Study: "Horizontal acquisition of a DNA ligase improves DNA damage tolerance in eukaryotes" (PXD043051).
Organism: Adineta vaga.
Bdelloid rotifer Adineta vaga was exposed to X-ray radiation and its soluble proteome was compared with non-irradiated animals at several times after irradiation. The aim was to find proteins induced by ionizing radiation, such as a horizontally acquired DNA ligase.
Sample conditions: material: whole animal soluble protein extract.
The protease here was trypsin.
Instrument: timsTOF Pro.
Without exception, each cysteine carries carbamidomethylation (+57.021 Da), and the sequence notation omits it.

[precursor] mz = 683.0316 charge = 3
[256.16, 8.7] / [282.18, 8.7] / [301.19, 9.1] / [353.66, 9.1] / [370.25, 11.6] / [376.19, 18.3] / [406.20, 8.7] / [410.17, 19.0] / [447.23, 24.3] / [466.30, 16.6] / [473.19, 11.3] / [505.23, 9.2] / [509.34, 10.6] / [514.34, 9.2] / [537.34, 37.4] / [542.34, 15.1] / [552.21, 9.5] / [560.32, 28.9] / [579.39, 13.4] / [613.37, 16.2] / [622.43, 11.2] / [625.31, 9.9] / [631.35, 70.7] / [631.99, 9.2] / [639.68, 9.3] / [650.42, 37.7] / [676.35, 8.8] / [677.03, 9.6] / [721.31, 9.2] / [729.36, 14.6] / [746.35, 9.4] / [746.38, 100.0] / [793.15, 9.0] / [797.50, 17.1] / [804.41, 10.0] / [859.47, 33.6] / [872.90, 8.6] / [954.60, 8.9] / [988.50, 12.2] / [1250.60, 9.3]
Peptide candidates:
* LAAPAIIFFDEIDAIANSR [very strong, 99%]
Modifications: none
Calculated monoisotopic mass: 2046.0786 Da
Precursor mass error: -2.7 ppm
Intensity explained: 69%
Bond coverage: 11 of 18
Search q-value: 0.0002
Marked peaks:
ion	m/z
b3	256.16
y3	376.19
int FFD	410.17
y4	447.23
int DEID	473.19
int FDEI	505.23
a6	509.34
b6	537.34
y5	560.32
a7	622.43
y6	631.35
b7	650.42
prec-H2O+++	677.03
y7-NH3	729.36
y7	746.38
b8	797.50
y8	859.47
y9	988.50
y11	1250.60